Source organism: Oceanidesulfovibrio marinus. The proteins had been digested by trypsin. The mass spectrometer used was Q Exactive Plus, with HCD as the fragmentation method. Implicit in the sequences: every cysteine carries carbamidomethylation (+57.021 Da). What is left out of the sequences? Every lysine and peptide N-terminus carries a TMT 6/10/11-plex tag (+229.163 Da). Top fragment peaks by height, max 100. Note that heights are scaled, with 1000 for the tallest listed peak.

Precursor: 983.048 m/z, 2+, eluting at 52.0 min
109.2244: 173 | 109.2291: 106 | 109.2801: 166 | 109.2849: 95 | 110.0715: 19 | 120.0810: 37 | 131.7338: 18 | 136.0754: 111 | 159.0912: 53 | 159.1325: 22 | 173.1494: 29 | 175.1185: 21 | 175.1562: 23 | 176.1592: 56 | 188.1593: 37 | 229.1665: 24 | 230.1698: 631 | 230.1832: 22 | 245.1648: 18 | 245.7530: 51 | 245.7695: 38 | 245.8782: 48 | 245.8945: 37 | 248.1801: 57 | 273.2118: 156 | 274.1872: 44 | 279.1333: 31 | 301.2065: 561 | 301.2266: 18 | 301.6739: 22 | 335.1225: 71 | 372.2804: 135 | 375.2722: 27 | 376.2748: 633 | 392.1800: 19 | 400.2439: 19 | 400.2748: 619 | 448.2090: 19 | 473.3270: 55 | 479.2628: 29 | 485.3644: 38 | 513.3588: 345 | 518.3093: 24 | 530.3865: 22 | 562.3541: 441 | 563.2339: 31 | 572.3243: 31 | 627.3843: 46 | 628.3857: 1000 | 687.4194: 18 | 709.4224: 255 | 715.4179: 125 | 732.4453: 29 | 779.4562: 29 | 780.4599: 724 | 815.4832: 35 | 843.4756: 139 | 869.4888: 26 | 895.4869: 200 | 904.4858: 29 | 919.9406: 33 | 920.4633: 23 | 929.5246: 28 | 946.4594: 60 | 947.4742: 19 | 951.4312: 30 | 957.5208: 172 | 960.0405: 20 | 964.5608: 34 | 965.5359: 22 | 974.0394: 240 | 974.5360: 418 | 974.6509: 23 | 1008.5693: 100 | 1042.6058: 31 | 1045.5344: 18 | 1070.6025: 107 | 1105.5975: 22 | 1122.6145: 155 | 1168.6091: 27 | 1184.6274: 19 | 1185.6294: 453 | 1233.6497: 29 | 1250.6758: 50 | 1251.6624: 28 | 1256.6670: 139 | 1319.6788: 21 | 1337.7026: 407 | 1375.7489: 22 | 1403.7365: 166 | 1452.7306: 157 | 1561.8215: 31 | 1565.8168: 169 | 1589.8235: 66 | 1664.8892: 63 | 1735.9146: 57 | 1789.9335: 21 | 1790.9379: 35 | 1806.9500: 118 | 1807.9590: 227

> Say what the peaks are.
376.2748 (y1), 562.3541 (y2), 709.4224 (y3), 780.4599 (y4), 895.4869 (y5), 1008.5693 (y6), 1122.6145 (y7), 1250.6758 (y8), 1337.7026 (y9), 1452.7306 (y10), 1565.8168 (y11), 1664.8892 (y12), 301.2065 (b1), 400.2748 (b2), 513.3588 (b3), 628.3857 (b4), 715.4179 (b5), 843.4756 (b6), 957.5208 (b7), 1070.6025 (b8), 1185.6294 (b9), 1256.6670 (b10), 1403.7365 (b11), 1589.8235 (b12), 1233.6497 (y8-NH3), 1168.6091 (b9-NH3), 273.2118 (a1), 372.2804 (a2), 485.3644 (a3), 687.4194 (a5), 815.4832 (a6), 929.5246 (a7), 1042.6058 (a8), 1375.7489 (a11), 1561.8215 (a12), 974.0394 (precursor-H2O^2), 974.5360 (precursor-NH3^2), 120.0810 (immonium F), 159.0912 (immonium W), 230.1698 (cleaved tag)

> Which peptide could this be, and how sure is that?
AVLDSQNLDAFWK (confidence 99%)